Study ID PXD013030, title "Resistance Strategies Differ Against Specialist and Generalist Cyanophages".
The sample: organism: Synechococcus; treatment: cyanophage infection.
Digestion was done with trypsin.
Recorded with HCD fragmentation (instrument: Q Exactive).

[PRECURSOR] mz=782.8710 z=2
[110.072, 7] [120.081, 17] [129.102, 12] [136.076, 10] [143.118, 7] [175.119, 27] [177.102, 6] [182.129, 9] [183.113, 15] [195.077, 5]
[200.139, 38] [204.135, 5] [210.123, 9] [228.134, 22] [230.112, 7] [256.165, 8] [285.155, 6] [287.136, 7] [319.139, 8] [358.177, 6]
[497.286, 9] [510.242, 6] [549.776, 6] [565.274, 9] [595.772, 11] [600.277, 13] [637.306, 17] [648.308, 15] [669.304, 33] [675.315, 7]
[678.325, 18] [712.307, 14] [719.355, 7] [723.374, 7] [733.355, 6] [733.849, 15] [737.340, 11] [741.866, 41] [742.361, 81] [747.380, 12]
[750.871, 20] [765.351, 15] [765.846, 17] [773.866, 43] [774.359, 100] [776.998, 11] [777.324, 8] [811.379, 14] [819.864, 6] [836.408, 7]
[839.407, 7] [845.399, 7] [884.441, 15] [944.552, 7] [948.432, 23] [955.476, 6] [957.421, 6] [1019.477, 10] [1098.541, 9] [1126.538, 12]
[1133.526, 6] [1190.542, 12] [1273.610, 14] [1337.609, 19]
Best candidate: QVFGNAHVM[Oxidation]NFER, 0.99
Modifications: oxidation on M9
Calculated monoisotopic mass: 1563.7252 Da
Matched intensity: 60%
Backbone bonds with an ion: 9 of 12
Precursor neutral mass: 1563.727 Da
Residues whose order the peaks leave open: Q1-V2, N10-E12
What each peak is: 175.12 [y(1)], 565.27 [y(4)], 712.31 [y(5)], 811.38 [y(6)], 948.43 [y(7)], 1019.48 [y(8)], 510.24 [y(8)++], 1133.53 [y(9)], 1190.54 [y(10)], 595.77 [y(10)++], 1337.61 [y(11)], 669.30 [y(11)++], 228.13 [b(2)], 287.14 [y(2)-NH3], 648.31 [y(5)-CH4SO], 747.38 [y(6)-CH4SO], 884.44 [y(7)-CH4SO], 955.48 [y(8)-CH4SO], 1126.54 [y(10)-CH4SO], 1273.61 [y(11)-CH4SO], 637.31 [y(11)-CH4SO++], 210.12 [b(2)-H2O], 358.18 [b(3)-NH3], 600.28 [b(6)-NH3], 737.34 [b(7)-NH3], 836.41 [b(8)-NH3], 200.14 [a(2)], 750.87 [parent-CH4SO++], 773.87 [parent-H2O++], 774.36 [parent-NH3++], 319.14 [FGN internal], 110.07 [Imm-H], 120.08 [Imm-F]